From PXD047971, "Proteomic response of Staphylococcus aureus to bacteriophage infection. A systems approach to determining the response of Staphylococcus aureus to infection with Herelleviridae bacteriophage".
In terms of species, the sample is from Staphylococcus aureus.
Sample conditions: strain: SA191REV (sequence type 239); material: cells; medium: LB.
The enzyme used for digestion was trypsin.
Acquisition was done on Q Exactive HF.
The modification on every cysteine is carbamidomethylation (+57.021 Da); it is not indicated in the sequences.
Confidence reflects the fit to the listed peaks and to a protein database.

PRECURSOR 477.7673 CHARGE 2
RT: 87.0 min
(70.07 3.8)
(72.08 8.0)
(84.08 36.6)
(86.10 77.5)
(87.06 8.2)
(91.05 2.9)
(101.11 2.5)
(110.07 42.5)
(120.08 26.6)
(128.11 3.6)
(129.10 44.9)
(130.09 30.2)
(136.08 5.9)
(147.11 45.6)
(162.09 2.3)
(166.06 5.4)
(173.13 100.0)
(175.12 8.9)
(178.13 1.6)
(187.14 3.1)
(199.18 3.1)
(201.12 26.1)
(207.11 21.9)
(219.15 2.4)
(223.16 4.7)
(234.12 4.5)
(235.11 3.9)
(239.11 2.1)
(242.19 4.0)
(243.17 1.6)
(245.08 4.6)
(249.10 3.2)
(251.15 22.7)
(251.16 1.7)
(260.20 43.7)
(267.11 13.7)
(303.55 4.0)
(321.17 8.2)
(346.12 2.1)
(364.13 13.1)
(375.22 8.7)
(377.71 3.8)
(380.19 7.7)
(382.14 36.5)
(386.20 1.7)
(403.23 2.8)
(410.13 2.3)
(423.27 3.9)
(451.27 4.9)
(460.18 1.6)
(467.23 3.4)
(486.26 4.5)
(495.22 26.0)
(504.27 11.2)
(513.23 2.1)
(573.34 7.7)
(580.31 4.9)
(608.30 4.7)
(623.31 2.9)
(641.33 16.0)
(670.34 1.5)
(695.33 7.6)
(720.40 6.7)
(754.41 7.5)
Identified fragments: 147.11 is y1+ +K, 260.20 is y2+ +L, 375.22 is y3+ +D, 504.27 is y4+ +E, 641.33 is y5+ +H, 321.17 is y5++, 754.41 is y6+ +L, 377.71 is y6++, 201.12 is b2+ +SL, 451.27 is b4+ +LH, 580.31 is b5+ +E, 695.33 is b6+ +D, 129.10 is y1-H2O+, 130.09 is y1-NH3+, 242.19 is y2-H2O+, 243.17 is y2-NH3+, 486.26 is y4-H2O+, 623.31 is y5-H2O+, 173.13 is a2+, 423.27 is a4+, 223.16 is internal-LH-CO, 239.11 is internal-HE-CO, 245.08 is internal-ED, 249.10 is internal-HE-H2O, 251.15 is internal-LH, 267.11 is internal-HE, 364.13 is internal-HED-H2O, 380.19 is internal-LHE, 382.14 is internal-HED, 495.22 is internal-LHED, 84.08 is K-NH3 immonium, 86.10 is L/I immonium, 101.11 is K immonium, 110.07 is H immonium
Top candidate: SLLHEDLK - 0.99
Mods: none; Elemental formula: C42H71N11O14; Calculated mass: 953.5182 Da; Matched intensity: 81%; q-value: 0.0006; From protein: Small ribosomal subunit protein uS3 (rpsC, P66552); Observed mass: 953.520 Da